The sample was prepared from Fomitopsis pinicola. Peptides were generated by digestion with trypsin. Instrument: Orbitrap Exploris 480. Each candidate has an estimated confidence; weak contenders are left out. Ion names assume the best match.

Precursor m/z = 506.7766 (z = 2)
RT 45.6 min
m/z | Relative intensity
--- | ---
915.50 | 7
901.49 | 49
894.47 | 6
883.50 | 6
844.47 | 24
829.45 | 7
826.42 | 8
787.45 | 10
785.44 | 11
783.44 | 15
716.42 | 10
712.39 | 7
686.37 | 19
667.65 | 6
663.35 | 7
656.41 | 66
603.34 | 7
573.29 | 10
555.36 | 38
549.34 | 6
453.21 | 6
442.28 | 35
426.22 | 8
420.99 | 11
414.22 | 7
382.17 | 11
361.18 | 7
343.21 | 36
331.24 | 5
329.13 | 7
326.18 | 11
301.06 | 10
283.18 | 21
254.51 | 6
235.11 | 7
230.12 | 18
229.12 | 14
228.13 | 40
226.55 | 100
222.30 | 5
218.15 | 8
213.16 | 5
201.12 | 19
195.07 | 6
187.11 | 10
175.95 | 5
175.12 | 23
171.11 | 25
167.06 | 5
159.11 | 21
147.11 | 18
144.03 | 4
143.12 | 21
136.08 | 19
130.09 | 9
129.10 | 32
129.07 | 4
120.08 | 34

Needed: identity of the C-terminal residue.
K (lysine).

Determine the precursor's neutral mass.
1011.539 Da. Working: subtract the proton mass 1.00728 from the m/z, then multiply by 2.

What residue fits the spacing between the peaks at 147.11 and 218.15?
Subtraction gives 71.04, which matches the residue mass of alanine (A) (71.04).

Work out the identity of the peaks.
147.11 is y1+ +K | 218.15 is y2+ +A | 331.24 is y3+ +L | 549.34 is y5+ +FA | 712.39 is y6+ +Y | 783.44 is y7+ +A | 230.12 is b2+ +TQ | 129.10 is y1-H2O+ | 130.09 is y1-NH3+ | 201.12 is y2-NH3+ | 894.47 is y8-NH3+ | 120.08 is imm. F | 136.08 is imm. Y

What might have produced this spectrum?
TQAYFALAK, probability 0.99